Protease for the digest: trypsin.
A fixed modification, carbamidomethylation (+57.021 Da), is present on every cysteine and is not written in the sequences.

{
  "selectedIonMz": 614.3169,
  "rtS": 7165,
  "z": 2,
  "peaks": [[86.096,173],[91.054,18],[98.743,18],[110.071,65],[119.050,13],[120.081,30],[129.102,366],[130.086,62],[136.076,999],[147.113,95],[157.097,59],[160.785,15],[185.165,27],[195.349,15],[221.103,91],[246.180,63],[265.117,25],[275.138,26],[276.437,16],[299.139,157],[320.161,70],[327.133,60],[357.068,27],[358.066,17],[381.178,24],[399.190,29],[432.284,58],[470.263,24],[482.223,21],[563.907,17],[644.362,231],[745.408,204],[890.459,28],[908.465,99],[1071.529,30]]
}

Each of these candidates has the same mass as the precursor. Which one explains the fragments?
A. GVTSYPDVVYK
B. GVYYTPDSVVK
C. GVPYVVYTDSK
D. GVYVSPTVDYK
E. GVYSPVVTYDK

Answer: B

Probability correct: 99%
Annotated peaks:
- imm(Y), 136.076
- a2, 129.102
- y6, 644.362
- y7, 745.408
- int YY-CO, 299.139
- y8, 908.465
- y1, 147.113
- b3, 320.161
- y2, 246.180
- y1-NH3, 130.086
- int YY, 327.133
- b2, 157.097
- y4, 432.284
- y9, 1071.529
- int PDSV, 399.190
- y8-H2O, 890.459
- int YT, 265.117